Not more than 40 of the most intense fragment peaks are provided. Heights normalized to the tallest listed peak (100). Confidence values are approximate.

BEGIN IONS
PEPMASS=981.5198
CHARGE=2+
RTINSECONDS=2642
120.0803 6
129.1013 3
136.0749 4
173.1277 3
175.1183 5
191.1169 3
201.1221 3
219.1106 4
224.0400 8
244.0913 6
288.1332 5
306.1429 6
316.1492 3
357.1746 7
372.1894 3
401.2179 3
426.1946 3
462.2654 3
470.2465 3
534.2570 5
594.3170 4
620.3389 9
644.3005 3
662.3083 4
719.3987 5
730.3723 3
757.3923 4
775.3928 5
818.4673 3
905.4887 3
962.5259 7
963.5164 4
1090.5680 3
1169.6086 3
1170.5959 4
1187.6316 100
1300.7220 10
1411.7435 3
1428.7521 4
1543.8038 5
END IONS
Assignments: y1 +R (175.1183), y4 +SSL (462.2654), y6 +GT (620.3389), y7 +V (719.3987), y8 +V (818.4673), y9 +S (905.4887), y10 +G (962.5259), y11 +Q (1090.5680), y12 +P (1187.6316), y12²⁺ (594.3170), y13 +L (1300.7220), y14 +Q (1428.7521), y15 +D (1543.8038), b2 +FA (219.1106), b3 +S (306.1429), b5 +LD (534.2570), b6 +Q (662.3083), b7 +L (775.3928), y12-H2O (1169.6086), y12-NH3 (1170.5959), y14-NH3 (1411.7435), b3-H2O (288.1332), b4-H2O (401.2179), b6-H2O (644.3005), b7-H2O (757.3923), a2 (191.1169), internal SL-CO (173.1277), internal SL (201.1221), internal DQ (244.0913), internal SLD (316.1492), internal LDQ (357.1746), imm. F (120.0803)
ID: FASLDQLPQGSVVGTSSLR
Probability correct: 0.99
Mods: none
Molecular formula: C85H140N24O29
Monoisotopic mass: 1961.0218 Da
Bonds covered: 14 of 18
Precursor neutral mass: 1961.025 Da
Residues the ladder does not order: F1-A2, G14-T15, S16-L18

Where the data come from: Enzyme: trypsin. Spectra from Q Exactive HF.